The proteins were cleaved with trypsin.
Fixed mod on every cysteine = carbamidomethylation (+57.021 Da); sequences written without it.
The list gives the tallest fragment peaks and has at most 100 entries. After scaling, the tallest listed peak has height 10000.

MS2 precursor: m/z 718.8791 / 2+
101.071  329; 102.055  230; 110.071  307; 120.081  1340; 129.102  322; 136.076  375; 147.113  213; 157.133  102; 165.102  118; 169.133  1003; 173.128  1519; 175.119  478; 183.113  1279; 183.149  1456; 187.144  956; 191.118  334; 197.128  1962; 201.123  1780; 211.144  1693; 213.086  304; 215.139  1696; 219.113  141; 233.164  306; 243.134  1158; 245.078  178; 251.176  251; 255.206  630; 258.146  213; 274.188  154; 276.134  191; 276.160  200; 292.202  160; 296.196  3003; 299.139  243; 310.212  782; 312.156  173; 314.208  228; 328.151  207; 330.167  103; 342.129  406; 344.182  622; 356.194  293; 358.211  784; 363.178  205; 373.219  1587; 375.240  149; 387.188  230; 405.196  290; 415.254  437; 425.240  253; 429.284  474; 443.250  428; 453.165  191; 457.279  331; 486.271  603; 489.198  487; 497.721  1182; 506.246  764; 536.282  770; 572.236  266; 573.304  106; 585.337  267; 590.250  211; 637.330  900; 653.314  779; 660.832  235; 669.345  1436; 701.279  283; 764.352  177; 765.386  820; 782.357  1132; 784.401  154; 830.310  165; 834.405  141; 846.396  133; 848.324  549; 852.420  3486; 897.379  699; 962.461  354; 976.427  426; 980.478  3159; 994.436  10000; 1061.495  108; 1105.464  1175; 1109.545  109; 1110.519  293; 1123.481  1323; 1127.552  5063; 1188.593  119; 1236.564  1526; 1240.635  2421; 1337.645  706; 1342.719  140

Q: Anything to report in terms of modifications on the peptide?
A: No modifications to list.

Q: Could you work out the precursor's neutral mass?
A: 1435.744 Da, which is the difference m/z − 1.00728 multiplied by 2.

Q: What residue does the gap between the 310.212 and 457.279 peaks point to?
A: The residue mass of phenylalanine (F) is 147.068, which matches the gap of 147.067.

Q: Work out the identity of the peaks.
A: 1127.552 [y(9)] | 852.420 [y(7)] | 980.478 [y(8)] | 1240.635 [y(10)] | 197.128 [b(2)] | 373.219 [y(3)] | 669.345 [y(11)²⁺] | 120.081 [imm F] | 169.133 [a(2)] | 637.330 [y(5)] | 765.386 [y(6)] | 358.211 [int. PLF] | 310.212 [b(3)] | 536.282 [y(4)] | 486.271 [int. PLFQ] | 175.119 [y(1)] | 429.284 [a(4)] | 136.076 [imm Y] | 962.461 [y(8)-H2O] | 457.279 [b(4)] | 101.071 [imm Q] | 1110.519 [y(9)-NH3] | 356.194 [y(3)-NH3] | 585.337 [b(5)] | 660.832 [y(11)-NH3²⁺] | 292.202 [b(3)-H2O] | 834.405 [y(7)-H2O] | 1109.545 [y(9)-H2O] | 573.304 [int. PLFQS]

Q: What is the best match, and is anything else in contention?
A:
* VPLFQSQTYPTR - very high, 99%

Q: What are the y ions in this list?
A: y1, y3, y4, y5, y6, y7, y8, y9, y10 and y11.

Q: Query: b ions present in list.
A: b2, b3, b4 and b5.

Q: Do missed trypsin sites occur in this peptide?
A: The peptide contains none.

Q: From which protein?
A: Vacuolar protein sorting-associated protein 35 (SMACR_01064, A0A8S8ZM29), residues 502 to 513.